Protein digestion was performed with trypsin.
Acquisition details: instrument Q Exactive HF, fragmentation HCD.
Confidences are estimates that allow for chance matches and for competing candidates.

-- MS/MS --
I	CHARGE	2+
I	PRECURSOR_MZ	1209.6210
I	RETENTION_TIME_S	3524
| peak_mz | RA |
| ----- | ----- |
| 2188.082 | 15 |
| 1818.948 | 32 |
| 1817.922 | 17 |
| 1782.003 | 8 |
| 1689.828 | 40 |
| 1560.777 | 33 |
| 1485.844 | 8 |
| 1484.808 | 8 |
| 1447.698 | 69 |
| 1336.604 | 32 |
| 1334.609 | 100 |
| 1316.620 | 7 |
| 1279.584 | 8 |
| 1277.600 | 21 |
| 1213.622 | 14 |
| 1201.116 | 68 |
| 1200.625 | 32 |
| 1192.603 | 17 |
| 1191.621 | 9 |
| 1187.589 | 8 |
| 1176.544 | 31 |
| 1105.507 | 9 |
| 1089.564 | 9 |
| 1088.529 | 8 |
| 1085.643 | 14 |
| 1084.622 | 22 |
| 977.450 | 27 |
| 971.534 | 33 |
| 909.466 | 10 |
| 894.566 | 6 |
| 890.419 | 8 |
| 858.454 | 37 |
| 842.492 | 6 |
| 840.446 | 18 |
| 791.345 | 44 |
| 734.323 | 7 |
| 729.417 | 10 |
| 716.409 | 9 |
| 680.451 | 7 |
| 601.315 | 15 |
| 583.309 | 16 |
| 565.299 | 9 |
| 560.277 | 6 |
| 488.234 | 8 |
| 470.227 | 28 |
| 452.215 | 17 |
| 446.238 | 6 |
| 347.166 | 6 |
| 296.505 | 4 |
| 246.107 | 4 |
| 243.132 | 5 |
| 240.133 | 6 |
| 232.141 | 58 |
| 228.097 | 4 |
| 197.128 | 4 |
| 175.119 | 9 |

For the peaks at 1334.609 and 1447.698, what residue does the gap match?
The gap equals 113.089 and corresponds to leucine or isoleucine (L/I), which has a residue mass of 113.084.

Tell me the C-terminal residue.
Arginine (R)

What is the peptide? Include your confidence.
ELSGTIKEILGTAQSVGC[Propionamide]NVDGR
Probability: 0.90

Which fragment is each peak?
* 175.119 = y1
* 228.097 = int(SGT-H2O)
* 232.141 = y2
* 243.132 = b2
* 246.107 = int(SGT)
* 347.166 = y3
* 446.238 = y4
* 470.227 = b5-H2O
* 488.234 = b5
* 560.277 = y5
* 583.309 = b6-H2O
* 601.315 = b6
* 729.417 = b7
* 734.323 = y6
* 791.345 = y7
* 840.446 = b8-H2O
* 858.454 = b8
* 890.419 = y8
* 909.466 = y17^2
* 971.534 = b9
* 977.450 = y9
* 1084.622 = b10
* 1105.507 = y10
* 1176.544 = y11
* 1200.625 = precursor-H2O^2
* 1201.116 = precursor-NH3^2
* 1277.600 = y12
* 1316.620 = y13-H2O
* 1334.609 = y13
* 1447.698 = y14
* 1560.777 = y15
* 1689.828 = y16
* 1817.922 = y17